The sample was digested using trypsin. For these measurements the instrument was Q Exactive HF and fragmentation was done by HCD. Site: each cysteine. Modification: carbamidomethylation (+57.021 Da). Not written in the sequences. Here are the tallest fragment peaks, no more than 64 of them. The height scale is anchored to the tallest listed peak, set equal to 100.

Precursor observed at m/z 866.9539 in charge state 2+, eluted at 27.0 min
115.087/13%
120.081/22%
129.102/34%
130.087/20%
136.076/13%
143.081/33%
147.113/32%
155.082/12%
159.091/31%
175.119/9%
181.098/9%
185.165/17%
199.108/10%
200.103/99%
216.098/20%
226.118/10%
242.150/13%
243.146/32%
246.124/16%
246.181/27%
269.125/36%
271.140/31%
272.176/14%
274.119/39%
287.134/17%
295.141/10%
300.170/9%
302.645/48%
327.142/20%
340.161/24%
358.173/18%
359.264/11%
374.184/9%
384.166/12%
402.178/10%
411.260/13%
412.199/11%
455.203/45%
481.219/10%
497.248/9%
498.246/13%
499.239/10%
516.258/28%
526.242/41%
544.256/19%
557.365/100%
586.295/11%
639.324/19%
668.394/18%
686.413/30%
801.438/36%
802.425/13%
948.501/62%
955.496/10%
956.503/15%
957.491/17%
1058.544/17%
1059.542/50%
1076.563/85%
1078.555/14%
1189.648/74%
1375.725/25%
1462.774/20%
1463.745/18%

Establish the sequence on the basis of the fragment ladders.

The precursor at m/z 866.9539 with charge 2+ has a neutral mass of 1731.893 Da.

y ladder from the C-terminus, baseline water + proton = 19.018:
y1 147.113: +128.095 = K
y2 246.181: +99.068 = V
y3 359.264: +113.083 = L/I
y5 557.365: +198.101 = a gap (could be P + T, in either order)
y6 686.413: +129.048 = E
y7 801.438: +115.025 = D
y8 948.501: +147.063 = F
y9 1076.563: +128.062 = Q
y10 1189.648: +113.085 = L/I
y11 1375.725: +186.077 = W
y12 1462.774: +87.049 = S
Gap from the last y ion to MH+: 270.13 = a gap (could be N + R, in either order)

b-ion series, N-terminus onward, starting at 1.007 (a proton):
b2 143.081: +142.074 = perhaps A + A
b3 200.103: +57.022 = G
b4 271.140: +71.037 = A
b5 358.173: +87.033 = S
b6 544.256: +186.083 = W

Combined: [gap 142.074]GASWLQFDE[gap 198.101]LVK. These steps give only the mass of each gap. Read L as L or I.

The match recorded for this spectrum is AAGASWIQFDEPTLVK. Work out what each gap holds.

Gap 142.074 -> AA (142.074)
Gap 198.101 -> PT (198.100)
Its calculated mass is 1731.883 Da, and the precursor gives 1731.893.

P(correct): 0.99
Explained peaks:
115.087,a2
120.081,F immonium
129.102,y1-H2O
130.087,y1-NH3
143.081,b2
147.113,y1
159.091,W immonium
181.098,internal-PT-H2O
199.108,internal-PT
200.103,b3
216.098,internal-GAS
242.150,internal-IQ
243.146,a4
246.124,internal-SW-CO
246.181,y2
271.140,b4
272.176,internal-WI-CO
274.119,internal-SW
287.134,internal-AGAS
300.170,internal-WI
340.161,b5-H2O
358.173,b5
359.264,y3
402.178,internal-GASW
411.260,internal-PTLV
516.258,a6
526.242,b6-H2O
544.256,b6
557.365,y5
639.324,b7-H2O
668.394,y6-H2O
686.413,y6
801.438,y7
948.501,y8
1058.544,y9-H2O
1059.542,y9-NH3
1076.563,y9
1189.648,y10
1375.725,y11
1462.774,y12